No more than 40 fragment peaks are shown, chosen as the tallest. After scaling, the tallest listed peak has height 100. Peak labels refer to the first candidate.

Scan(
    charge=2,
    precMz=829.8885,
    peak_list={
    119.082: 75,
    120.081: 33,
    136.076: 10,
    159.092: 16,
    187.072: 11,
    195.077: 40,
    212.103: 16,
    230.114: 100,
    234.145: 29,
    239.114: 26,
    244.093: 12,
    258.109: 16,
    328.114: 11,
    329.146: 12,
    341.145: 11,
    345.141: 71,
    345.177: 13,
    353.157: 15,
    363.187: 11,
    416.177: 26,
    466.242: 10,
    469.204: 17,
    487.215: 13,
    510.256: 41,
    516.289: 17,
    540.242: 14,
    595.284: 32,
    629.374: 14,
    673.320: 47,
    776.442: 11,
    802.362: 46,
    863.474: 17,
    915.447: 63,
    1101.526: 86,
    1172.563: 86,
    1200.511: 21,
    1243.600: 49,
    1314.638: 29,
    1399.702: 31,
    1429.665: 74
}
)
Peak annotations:
y2: 234.145
y3: 363.187
y4: 510.256
y5: 673.320
y6: 802.362
y7: 915.447
y8: 1101.526
y9: 1172.563
y10: 1243.600
y11: 1314.638
y12: 1429.665
b2: 230.114
b3: 345.141
b4: 416.177
b5: 487.215
y3-H2O: 345.177
b2-H2O: 212.103
b3-NH3: 328.114
b5-H2O: 469.204
b6-H2O: 540.242
int(DA): 187.072
int(QD): 244.093
int(DAA): 258.109
int(DAAA): 329.146
immonium F: 120.081
immonium Y: 136.076
immonium W: 159.092
Proposed peptides:
1. TQDAAAWLEYFESK	high
Modified residues: none | Elemental formula: C76H107N17O25 | Share of listed intensity explained: 75% | Bond coverage: 11 of 13 | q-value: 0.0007 | Precursor neutral mass: 1657.762 Da

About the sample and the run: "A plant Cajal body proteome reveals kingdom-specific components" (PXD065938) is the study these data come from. This one is from Nicotiana benthamiana. Sample conditions: material: leaf; extract: streptavidin-enriched biotinylated proteins; treatment: biotin labelling; method: Q Exactive HF, top7; pooled peak list. Protease: trypsin. Fragment peaks have been charge-reduced to 1+ wherever their charge could be determined.